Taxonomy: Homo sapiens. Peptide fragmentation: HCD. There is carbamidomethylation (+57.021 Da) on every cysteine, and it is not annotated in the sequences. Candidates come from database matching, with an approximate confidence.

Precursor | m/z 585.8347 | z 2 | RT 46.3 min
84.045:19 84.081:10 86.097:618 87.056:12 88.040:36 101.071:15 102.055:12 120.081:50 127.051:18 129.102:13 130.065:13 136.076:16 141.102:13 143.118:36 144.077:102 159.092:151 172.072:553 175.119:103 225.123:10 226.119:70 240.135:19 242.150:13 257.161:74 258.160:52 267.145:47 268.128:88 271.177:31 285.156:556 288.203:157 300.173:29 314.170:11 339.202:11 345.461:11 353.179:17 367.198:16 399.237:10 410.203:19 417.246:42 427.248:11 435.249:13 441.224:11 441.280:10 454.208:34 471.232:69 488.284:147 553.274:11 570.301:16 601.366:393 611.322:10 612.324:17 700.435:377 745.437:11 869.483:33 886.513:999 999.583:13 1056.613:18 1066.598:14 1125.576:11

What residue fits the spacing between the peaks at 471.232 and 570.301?
A residue mass of 99.068, that of valine (V), matches the observed gap of 99.069.

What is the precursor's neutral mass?
1169.655 Da, from (m/z − 1.00728) × 2.

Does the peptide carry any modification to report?
Negative.

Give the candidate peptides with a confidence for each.
NGIWVLAELR
Certainty: 0.99

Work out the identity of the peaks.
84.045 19 E-H2O immonium
84.081 10 ?
86.097 618 L/I immonium
87.056 12 a1
88.040 36 ?
101.071 15 ?
102.055 12 E immonium
120.081 50 ?
127.051 18 ?
129.102 13 ?
130.065 13 ?
136.076 16 ?
141.102 13 ?
143.118 36 ?
144.077 102 a2
159.092 151 W immonium
172.072 553 b2
175.119 103 y1
225.123 10 ?
226.119 70 ?
240.135 19 ?
242.150 13 ?
257.161 74 a3
258.160 52 ?
267.145 47 b3-H2O
268.128 88 b3-NH3
271.177 31 y2-NH3
285.156 556 b3
288.203 157 y2
300.173 29 int. IW
314.170 11 int. LAE
339.202 11 ?
345.461 11 ?
353.179 17 ?
367.198 16 ?
399.237 10 y3-H2O
410.203 19 ?
417.246 42 y3
427.248 11 ?
435.249 13 y7-NH3 2+
441.224 11 ?
441.280 10 ?
454.208 34 b4-NH3
471.232 69 b4
488.284 147 y4
553.274 11 b5-NH3
570.301 16 b5
601.366 393 y5
611.322 10 ?
612.324 17 ?
700.435 377 y6
745.437 11 ?
869.483 33 y7-NH3
886.513 999 y7
999.583 13 ?
1056.613 18 y9
1066.598 14 ?
1125.576 11 ?

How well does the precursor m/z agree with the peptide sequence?
Computed m/z 585.8351, giving -0.7 ppm error.

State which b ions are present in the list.
b2, b3, b4 and b5.

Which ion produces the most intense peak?
m/z 886.513 = y7; the last 7 residues (WVLAELR), charge 1+.